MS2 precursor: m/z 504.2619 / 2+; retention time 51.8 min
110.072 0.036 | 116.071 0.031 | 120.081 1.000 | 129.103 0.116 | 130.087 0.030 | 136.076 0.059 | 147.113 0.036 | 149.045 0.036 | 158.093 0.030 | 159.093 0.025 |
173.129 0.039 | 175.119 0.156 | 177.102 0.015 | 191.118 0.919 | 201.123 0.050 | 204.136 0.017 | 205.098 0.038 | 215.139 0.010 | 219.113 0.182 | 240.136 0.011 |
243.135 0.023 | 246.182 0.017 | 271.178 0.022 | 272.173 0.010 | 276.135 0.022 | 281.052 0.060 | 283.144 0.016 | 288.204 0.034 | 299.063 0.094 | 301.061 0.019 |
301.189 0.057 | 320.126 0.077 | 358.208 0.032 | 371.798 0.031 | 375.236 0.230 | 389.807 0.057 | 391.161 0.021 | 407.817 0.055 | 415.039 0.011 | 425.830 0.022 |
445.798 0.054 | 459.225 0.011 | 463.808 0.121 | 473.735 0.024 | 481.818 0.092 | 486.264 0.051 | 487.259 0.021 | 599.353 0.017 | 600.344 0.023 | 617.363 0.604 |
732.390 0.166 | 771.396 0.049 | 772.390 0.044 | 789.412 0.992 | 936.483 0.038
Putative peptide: AFGDLESLR, 99%
Modified residues: none
Calculated monoisotopic mass: 1006.5084 Da
Error: +0.9 ppm
Matched intensity: 80%
Bonds covered: 7 of 8
Protein: Leucine-rich repeat and fibronectin type-III domain-containing protein 4 (LRFN4, Q6PJG9)
Protein positions: 91-99
Species: Homo sapiens
Fragment ions:
120.081: imm F
158.093: y1-NH3
173.129: SL-CO internal
175.119: y1
177.102: FG-CO internal
191.118: a2
201.123: SL internal
205.098: FG internal
215.139: LE-CO internal
219.113: b2
243.135: LE internal
271.178: y2-NH3
276.135: b3
288.204: y2
320.126: FGD internal
358.208: y3-NH3
375.236: y3
391.161: b4
486.264: y4-H2O
599.353: y5-H2O
617.363: y5
732.390: y6
771.396: y7-H2O
772.390: y7-NH3
789.412: y7
936.483: y8

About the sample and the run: The material is from Homo sapiens. Digestion enzyme: trypsin. The data were collected using HCD fragmentation.